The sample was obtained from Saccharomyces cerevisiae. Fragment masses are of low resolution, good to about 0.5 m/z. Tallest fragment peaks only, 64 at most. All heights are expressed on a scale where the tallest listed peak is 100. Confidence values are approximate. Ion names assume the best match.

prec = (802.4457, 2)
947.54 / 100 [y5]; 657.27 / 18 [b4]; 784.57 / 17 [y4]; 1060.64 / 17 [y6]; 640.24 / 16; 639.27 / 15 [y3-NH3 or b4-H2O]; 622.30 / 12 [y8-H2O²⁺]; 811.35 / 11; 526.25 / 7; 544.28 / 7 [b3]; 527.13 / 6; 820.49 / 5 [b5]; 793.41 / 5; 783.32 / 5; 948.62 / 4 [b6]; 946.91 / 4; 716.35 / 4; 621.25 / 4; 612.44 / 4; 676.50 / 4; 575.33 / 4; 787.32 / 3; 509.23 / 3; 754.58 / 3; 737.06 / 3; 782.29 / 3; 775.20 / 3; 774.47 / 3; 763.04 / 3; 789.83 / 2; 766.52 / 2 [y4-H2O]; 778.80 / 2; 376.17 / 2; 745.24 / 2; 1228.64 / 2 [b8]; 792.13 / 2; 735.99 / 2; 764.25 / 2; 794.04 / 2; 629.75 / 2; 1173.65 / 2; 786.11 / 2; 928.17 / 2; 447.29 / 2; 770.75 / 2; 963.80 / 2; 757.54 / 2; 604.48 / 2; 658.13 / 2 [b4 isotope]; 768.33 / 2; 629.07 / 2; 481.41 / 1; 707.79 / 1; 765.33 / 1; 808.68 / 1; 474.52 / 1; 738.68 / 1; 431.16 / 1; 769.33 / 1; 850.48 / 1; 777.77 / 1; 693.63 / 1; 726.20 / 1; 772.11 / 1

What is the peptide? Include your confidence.
(tmt)-INSLYQS(ph)LK(tmt)
Est. probability: 0.90

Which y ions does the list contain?
y4, y5 and y6.

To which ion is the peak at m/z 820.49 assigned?
The ion observed at m/z 820.49 is b5. It represents the first 5 residues (INSLY), charge 1+.

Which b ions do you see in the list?
b3, b4, b5, b6 and b8.